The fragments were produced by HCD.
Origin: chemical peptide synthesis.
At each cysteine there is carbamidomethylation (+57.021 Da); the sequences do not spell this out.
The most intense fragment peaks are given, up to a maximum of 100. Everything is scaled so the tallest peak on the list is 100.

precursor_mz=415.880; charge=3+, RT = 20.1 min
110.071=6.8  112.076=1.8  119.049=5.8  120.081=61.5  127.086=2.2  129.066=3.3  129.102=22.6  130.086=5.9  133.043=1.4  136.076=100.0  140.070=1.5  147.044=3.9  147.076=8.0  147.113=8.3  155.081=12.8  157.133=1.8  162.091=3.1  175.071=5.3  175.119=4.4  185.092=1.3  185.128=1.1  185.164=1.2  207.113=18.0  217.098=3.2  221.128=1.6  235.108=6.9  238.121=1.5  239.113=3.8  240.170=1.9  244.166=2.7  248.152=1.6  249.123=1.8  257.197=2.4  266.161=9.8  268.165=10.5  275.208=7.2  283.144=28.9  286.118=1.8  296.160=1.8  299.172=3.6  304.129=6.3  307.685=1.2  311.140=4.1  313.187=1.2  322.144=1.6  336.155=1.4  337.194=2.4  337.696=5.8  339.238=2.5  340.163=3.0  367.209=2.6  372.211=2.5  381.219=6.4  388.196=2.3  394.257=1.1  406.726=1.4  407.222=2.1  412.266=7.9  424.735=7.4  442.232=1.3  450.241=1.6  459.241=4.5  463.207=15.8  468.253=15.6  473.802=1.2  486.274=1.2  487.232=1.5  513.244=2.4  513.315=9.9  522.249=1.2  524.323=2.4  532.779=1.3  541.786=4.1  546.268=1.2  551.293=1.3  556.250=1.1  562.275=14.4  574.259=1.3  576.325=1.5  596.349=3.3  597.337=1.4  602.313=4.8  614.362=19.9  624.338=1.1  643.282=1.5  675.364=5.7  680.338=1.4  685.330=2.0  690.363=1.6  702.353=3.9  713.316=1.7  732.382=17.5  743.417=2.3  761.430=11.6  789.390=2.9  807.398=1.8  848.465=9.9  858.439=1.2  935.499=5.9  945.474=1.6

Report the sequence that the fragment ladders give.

The precursor ion (m/z 415.880, charge 3+) has a neutral mass of 1244.618 Da.

y series | from C-terminus | start H2O + H+ (19.018):
y1 147.113: +128.095 = K
y2 275.208: +128.095 = K
y3 412.266: +137.058 = H
y4 513.315: +101.049 = T
y5 614.362: +101.047 = T
y6 761.430: +147.068 = F
y7 848.465: +87.035 = S
y8 935.499: +87.034 = S
From the end of the y ladder to the whole peptide (MH+): 310.13 = perhaps F + Y (order unknown)

The steps fix <310.13>SSFTTHKK, where a mass stands for residues that they leave open.

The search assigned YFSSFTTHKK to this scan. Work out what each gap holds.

Gap 310.13 -> YF (310.132)
The peptide's calculated mass is 1244.619 Da.

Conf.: 99%
Ions assigned: 110.071 [imm H]; 120.081 [imm F]; 129.102 [y1-H2O]; 130.086 [y1-NH3]; 136.076 [imm Y]; 147.076 [int(SS-CO)]; 147.113 [y1]; 175.071 [int(SS)]; 207.113 [int(FS-CO)]; 217.098 [int(FS-H2O)]; 221.128 [int(FT-CO)]; 235.108 [int(FS)]; 239.113 [int(TH)]; 249.123 [int(FT)]; 257.197 [y2-H2O]; 266.161 [int(HK)]; 275.208 [y2]; 283.144 [a2]; 299.172 [y5-NH3^2+]; 307.685 [y5^2+]; 311.140 [b2]; 336.155 [int(SFT)]; 340.163 [int(TTH)]; 367.209 [int(THK)]; 372.211 [y6-H2O^2+]; 381.219 [y6^2+]; 394.257 [y3-H2O]; 412.266 [y3]; 424.735 [y7^2+]; 459.241 [y8-H2O^2+]; 468.253 [y8^2+]; 487.232 [int(FTTH)]; 513.315 [y4]; 532.779 [y9-H2O^2+]; 541.786 [y9^2+]; 596.349 [y5-H2O]; 597.337 [y5-NH3]; 614.362 [y5]; 743.417 [y6-H2O]; 761.430 [y6]; 848.465 [y7]; 935.499 [y8]